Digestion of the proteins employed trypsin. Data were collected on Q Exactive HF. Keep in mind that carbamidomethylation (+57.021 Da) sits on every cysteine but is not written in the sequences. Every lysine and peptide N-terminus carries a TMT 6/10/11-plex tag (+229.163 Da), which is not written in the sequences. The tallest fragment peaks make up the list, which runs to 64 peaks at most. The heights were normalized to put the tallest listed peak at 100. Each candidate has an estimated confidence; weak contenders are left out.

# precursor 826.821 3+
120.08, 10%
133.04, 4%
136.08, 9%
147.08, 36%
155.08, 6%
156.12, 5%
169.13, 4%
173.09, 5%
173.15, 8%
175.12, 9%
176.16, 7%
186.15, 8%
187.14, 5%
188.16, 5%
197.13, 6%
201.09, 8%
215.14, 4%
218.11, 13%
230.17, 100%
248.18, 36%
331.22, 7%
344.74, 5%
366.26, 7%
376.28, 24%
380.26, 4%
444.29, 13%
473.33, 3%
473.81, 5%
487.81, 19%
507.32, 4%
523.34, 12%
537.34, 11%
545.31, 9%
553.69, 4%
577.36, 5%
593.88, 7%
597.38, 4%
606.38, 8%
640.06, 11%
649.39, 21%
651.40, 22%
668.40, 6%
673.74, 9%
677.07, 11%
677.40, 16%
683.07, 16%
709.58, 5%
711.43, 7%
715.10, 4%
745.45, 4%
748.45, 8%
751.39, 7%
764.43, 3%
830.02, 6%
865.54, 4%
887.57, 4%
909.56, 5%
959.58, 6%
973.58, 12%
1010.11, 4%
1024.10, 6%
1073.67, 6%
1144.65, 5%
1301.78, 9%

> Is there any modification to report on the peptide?
Nope.

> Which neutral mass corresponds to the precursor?
That works out to 2477.441 Da: (m/z − 1.00728) × 3.

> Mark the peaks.
147.08: y1 +Q, 218.11: y2 +A, 331.22: b1 +T, 344.74: b2²⁺ +K, 380.26: b3²⁺ +A, 887.57: b4 +Q, 444.29: b4²⁺, 487.81: b5²⁺ +S, 1073.67: b6 +V, 537.34: b6²⁺, 593.88: b7²⁺ +I, 1301.78: b8 +D, 651.40: b8²⁺, 830.02: b9²⁺ +K, 865.54: b10²⁺ +A, 973.58: b12²⁺ +SE, 1024.10: b13²⁺ +T, 201.09: y2-NH3, 230.17: whole tag

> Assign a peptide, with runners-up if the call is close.
1) TKAQSVIDKASETLTAQ | very strong, 99%

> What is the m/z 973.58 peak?
The signal at m/z 973.58 is annotated b12²⁺: the first 12 residues (TKAQSVIDKASE), charge 2+.